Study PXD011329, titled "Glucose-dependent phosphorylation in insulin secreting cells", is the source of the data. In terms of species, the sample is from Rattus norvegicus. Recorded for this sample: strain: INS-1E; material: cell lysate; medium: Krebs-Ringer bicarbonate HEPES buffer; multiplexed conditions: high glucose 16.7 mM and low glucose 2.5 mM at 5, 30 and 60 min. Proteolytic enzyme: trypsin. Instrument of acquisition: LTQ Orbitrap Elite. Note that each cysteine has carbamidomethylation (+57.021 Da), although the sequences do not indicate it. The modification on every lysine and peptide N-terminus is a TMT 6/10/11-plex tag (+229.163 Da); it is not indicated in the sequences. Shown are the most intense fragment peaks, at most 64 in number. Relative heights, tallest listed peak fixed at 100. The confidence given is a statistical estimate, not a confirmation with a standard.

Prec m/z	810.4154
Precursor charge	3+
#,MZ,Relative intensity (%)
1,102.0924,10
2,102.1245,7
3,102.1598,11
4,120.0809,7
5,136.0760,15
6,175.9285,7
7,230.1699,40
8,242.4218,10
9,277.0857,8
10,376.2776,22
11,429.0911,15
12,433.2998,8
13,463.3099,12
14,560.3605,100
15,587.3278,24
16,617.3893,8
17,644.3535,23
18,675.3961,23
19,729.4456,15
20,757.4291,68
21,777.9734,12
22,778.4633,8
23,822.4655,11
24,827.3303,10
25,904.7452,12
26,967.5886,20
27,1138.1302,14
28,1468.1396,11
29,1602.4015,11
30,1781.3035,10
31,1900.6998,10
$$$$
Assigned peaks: 120.0809 (imm(F)), 136.0760 (imm(Y)), 230.1699 (tag ion), 277.0857 (int. M[Oxidation]E), 376.2776 (y1), 463.3099 (y2), 560.3605 (y3), 587.3278 (b3), 644.3535 (b4), 675.3961 (y4), 757.4291 (b5), 822.4655 (y5), 967.5886 (b7)
Peptide: ELN[Deamidated]GLPIM[Oxidation]ESNYFDPSK, fairly high
Molecular formula: C103[13C]8H171N21[15N]2O35S
Intensity explained: 66%
Cleavages seen: 9 of 16
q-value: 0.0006
Organism: Rattus norvegicus
Neutral mass: 2428.224 Da